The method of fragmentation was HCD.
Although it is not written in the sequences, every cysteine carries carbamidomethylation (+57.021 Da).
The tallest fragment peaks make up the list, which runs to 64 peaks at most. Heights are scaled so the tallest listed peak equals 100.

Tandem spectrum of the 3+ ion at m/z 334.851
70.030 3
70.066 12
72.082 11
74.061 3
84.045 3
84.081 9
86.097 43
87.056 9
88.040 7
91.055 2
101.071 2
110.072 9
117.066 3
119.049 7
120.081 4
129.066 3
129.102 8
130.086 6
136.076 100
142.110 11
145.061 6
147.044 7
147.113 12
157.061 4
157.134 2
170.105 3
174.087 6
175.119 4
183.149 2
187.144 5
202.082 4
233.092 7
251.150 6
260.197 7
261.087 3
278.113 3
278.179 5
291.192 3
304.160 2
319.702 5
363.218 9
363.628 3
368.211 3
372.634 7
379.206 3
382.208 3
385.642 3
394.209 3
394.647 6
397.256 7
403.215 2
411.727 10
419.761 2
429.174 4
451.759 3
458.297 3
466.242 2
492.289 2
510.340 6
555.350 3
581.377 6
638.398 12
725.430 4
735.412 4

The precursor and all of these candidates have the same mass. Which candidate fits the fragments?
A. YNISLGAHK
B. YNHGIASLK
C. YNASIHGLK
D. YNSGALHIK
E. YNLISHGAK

YNSGALHIK, option D.

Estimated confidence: almost certain
Fragment ions: 74.06: y1^2, 84.08: immonium K-NH3, 86.10: immonium L/I, 87.06: immonium N, 101.07: int(GA-CO), 110.07: immonium H, 117.07: int(SG-CO), 129.07: int(GA), 129.10: y1-H2O, 130.09: y1-NH3, 136.08: immonium Y, 145.06: int(SG), 147.11: y1, 174.09: int(NS-CO), 202.08: int(NS), 251.15: int(LH), 260.20: y2, 261.09: b2-NH3, 278.11: b2, 291.19: y5^2, 319.70: y6^2, 363.22: y7^2, 379.21: int(GALH), 397.26: y3, 411.73: y8-NH3^2, 510.34: y4, 581.38: y5, 638.40: y6, 725.43: y7